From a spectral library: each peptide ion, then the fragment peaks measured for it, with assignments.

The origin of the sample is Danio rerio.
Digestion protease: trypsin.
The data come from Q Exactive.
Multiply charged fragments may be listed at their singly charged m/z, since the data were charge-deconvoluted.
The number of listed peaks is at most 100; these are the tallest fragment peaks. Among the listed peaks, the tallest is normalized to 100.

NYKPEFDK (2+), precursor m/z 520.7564
1039.492 (54)
1023.473 (18)
997.473 (4)
936.446 (23)
926.459 (11) "y7"
895.391 (3)
765.286 (2)
763.398 (46) "y6"
746.371 (2) "y6-NH3"
745.386 (2) "y6-H2O"
740.368 (61)
699.403 (4)
662.350 (2)
643.317 (13)
642.324 (2)
638.348 (3)
637.337 (2)
635.302 (75) "y5"
617.289 (8) "y5-H2O"
546.261 (2)
538.252 (4) "y4"
511.755 (2) "parent-H2O++"
507.209 (2)
504.221 (2)
502.261 (2)
489.272 (3)
489.197 (14) "PEFD internal"
485.357 (3)
454.731 (2) "y7-H2O++"
431.237 (2)
420.230 (5)
417.034 (7)
416.036 (5)
414.271 (5)
409.209 (16) "y3"
374.170 (4) "PEF internal"
361.220 (2)
359.024 (14)
345.974 (13)
344.977 (5)
344.160 (5)
302.148 (5)
299.171 (3)
299.059 (100)
292.165 (4)
278.114 (8) "b2"
262.140 (13) "y2"
261.086 (4) "b2-NH3"
250.118 (53) "a2"
249.160 (20)
245.124 (3)
244.130 (3) "y2-H2O"
243.134 (2)
239.095 (4)
233.092 (9)
231.114 (2)
227.102 (12)
226.118 (5)
225.043 (3)
223.156 (3)
223.064 (4)
218.150 (2)
213.033 (2)
211.053 (2)
204.135 (3)
201.124 (4)
201.086 (2)
199.108 (4)
191.081 (2)
188.071 (2)
187.144 (2)
187.071 (8)
185.092 (3)
183.059 (3)
175.119 (10)
173.129 (7)
171.113 (2)
169.051 (2)
168.056 (6)
167.055 (22)
159.076 (3)
158.092 (6)
149.045 (5)
147.113 (32) "y1"
146.060 (4)
143.118 (5)
141.066 (2)
136.076 (56) "imm(Y)"
130.086 (20) "y1-NH3"
129.102 (87) "y1-H2O"
128.081 (2)
128.071 (2)
126.091 (2)
120.081 (12) "imm(F)"
116.071 (3)
115.086 (2)
110.072 (14)
102.128 (3)
102.055 (5) "imm(E)"
101.071 (6)
Probability: 99%